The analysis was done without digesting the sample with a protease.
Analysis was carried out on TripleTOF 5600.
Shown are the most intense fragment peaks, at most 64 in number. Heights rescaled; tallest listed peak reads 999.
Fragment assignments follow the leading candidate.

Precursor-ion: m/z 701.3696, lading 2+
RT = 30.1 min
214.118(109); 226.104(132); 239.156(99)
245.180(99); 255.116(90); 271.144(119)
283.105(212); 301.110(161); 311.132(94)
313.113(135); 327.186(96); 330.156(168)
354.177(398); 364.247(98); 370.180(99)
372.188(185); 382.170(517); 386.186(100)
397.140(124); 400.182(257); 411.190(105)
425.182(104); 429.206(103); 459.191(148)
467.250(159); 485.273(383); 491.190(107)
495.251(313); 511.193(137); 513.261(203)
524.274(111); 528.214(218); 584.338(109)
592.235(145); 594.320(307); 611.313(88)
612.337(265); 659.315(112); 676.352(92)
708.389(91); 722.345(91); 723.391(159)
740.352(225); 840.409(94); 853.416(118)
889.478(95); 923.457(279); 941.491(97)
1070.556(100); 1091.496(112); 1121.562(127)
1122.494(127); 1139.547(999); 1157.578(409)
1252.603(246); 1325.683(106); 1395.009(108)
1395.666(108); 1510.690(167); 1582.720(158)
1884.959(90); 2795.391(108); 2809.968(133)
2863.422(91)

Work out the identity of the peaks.
245.180 y2
676.352 y6
889.478 y8
301.110 b4
400.182 b5
513.261 b6
612.337 b7
840.409 b9
941.491 b10
1157.578 b12
659.315 y6-NH3
283.105 b4-H2O
382.170 b5-H2O
495.251 b6-H2O
594.320 b7-H2O
708.389 b8-H2O
923.457 b10-H2O
1139.547 b12-H2O
1252.603 b13-H2O
372.188 a5
485.273 a6
584.338 a7
214.118 internal VN
271.144 internal GGGV
429.206 internal VNNT

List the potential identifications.
  EGGGVIVNNTESIL - 99%

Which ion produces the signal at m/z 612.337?
m/z 612.337 is identified as b7, representing the first 7 residues (EGGGVIV), charge 1+.

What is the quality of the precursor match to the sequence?
Theory gives m/z 701.3646; the error is then +7.1 ppm.

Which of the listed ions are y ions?
y2, y6 and y8.